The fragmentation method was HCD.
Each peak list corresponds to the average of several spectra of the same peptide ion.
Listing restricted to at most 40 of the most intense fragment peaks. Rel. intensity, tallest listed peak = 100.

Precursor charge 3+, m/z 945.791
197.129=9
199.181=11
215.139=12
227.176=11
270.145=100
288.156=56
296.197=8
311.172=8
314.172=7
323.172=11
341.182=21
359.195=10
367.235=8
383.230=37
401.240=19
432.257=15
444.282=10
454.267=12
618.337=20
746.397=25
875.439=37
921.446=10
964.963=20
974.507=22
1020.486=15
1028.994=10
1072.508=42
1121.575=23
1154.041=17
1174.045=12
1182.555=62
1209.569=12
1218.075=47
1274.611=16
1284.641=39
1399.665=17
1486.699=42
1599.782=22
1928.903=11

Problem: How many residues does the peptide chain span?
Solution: 24 amino acid residues.

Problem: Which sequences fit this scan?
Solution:
  SSILAGYSQSNQLSDYFVEQWREK | 99%

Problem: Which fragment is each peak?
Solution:
mz,ion
270.145,b3-H2O
1182.555,y19^2
288.156,b3
1218.075,y20^2
1072.508,y17^2
1486.699,y11
1284.641,y9
875.439,y6
383.230,b4-H2O
746.397,y5
1121.575,y8
1599.782,y12
974.507,y7
964.963,y15^2
618.337,y4
401.240,b4
1399.665,y10
1154.041,y18^2
1274.611,y21^2
1020.486,y16-NH3^2
432.257,y3
1174.045,y19-NH3^2
454.267,b5-H2O
227.176,IL internal
1928.903,y15
199.181,IL-CO internal
921.446,y14^2
1028.994,y16^2

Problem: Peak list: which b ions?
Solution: b3 and b4.

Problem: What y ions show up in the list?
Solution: y3, y4, y5, y6, y7, y8, y9, y10, y11, y12, y14, y15, y16, y17, y18, y19, y20 and y21.

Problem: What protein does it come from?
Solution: FMN-dependent NADH:quinone oxidoreductase (azoR, P41407), residues 9 to 32.